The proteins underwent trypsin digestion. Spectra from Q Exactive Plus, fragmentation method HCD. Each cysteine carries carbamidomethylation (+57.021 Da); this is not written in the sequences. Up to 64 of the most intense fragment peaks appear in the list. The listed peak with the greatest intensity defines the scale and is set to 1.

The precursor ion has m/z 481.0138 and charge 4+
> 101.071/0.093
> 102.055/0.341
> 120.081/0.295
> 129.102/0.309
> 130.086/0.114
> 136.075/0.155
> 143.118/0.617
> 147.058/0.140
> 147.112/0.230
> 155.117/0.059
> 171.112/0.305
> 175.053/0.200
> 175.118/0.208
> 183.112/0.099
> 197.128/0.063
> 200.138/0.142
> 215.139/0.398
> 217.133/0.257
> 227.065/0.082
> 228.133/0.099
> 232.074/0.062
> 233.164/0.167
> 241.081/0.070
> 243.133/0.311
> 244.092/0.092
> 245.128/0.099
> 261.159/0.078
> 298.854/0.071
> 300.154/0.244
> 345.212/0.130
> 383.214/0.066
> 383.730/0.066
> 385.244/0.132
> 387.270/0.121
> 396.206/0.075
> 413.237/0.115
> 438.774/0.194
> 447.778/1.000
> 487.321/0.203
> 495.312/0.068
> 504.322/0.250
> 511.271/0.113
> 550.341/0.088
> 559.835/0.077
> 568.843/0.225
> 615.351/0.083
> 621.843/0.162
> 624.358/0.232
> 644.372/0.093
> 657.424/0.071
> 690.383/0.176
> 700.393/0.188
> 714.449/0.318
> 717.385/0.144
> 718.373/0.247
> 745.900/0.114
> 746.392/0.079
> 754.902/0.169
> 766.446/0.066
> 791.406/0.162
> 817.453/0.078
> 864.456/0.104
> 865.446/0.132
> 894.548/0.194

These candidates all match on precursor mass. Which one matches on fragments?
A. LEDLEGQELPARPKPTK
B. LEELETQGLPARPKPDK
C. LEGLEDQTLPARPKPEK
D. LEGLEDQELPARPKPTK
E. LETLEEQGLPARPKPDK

D
Matched b and y ions per candidate: 8 for A, 2 for B, 7 for C, 12 for D and 2 for E.

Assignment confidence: 99%
Ions assigned: 447.778: y8^2, 215.139: a2, 102.055: immonium E, 243.133: b2, 129.102: y1-H2O, 504.322: y9^2, 300.154: b3, 624.358: y11-NH3^2, 147.112: y1, 568.843: y10^2, 894.548: y8, 438.774: y8-H2O^2, 690.383: y12^2, 754.902: y13^2, 385.244: a4, 345.212: y3, 413.237: b4, 745.900: y13-H2O^2, 130.086: y1-NH3, 101.071: immonium Q, 550.341: int(PARPK), 746.392: y13-NH3^2, 559.835: y10-H2O^2, 298.854: y8^3, 495.312: y9-H2O^2